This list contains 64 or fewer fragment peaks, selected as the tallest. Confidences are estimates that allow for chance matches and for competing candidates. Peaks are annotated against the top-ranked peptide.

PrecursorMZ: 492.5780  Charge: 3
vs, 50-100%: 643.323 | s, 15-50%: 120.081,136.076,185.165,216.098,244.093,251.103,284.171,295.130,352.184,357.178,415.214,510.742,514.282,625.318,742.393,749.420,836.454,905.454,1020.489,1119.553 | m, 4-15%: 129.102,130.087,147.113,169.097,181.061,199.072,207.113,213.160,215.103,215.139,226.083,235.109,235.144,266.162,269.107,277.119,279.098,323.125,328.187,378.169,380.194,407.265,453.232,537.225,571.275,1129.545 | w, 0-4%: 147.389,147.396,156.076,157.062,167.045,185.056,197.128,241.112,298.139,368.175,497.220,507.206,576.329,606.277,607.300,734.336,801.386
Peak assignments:
m/z 147.113: y1
m/z 284.171: y2
m/z 415.214: y3
m/z 514.282: y4
m/z 643.323: y5
m/z 742.393: y6
m/z 905.454: y7
m/z 453.232: y7(2+)
m/z 1020.489: y8
m/z 510.742: y8(2+)
m/z 1119.553: y9
m/z 244.093: b2
m/z 357.178: b3
m/z 571.275: b5
m/z 734.336: b6
m/z 129.102: y1-H2O
m/z 130.087: y1-NH3
m/z 266.162: y2-H2O
m/z 625.318: y5-H2O
m/z 226.083: b2-H2O
m/z 216.098: a2
m/z 185.165: int. IV-CO
m/z 213.160: int. IV
m/z 215.103: int. VD
m/z 241.112: int. MH-CO
m/z 251.103: int. DY-CO
m/z 269.107: int. MH
m/z 279.098: int. DY
m/z 328.187: int. IVD
m/z 368.175: int. VMH
m/z 378.169: int. VDY
m/z 497.220: int. EVMH
m/z 507.206: int. DYVE
m/z 136.076: Imm-Y
Proposed peptides:
#1 NEIVDYVEVMHK 0.99
Calculated monoisotopic mass: 1474.7126 Da; Cleavages seen: 10 of 11; From protein: Bumetanide-sensitive sodium-(Potassium)-chloride cotransporter (LOC113503510, A0A7E5WKW8); Position in protein: 827-838; Residues the ladder does not order: N1-E2

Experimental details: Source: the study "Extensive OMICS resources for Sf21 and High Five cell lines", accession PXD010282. Organisms in this study: Spodoptera frugiperda and Trichoplusia ni. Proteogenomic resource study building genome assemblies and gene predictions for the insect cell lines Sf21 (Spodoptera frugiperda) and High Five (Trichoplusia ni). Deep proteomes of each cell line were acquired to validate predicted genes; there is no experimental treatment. Conditions of this sample: strain: High Five; material: cells; extract: tryptic peptides, high pH reversed-phase prefractionated; method: MaxQuant Andromeda peak list, HCD FTMS. The proteins were cleaved with trypsin. These are deconvoluted peaks, so an ion of higher charge, the precursor included, can appear at its 1+ m/z.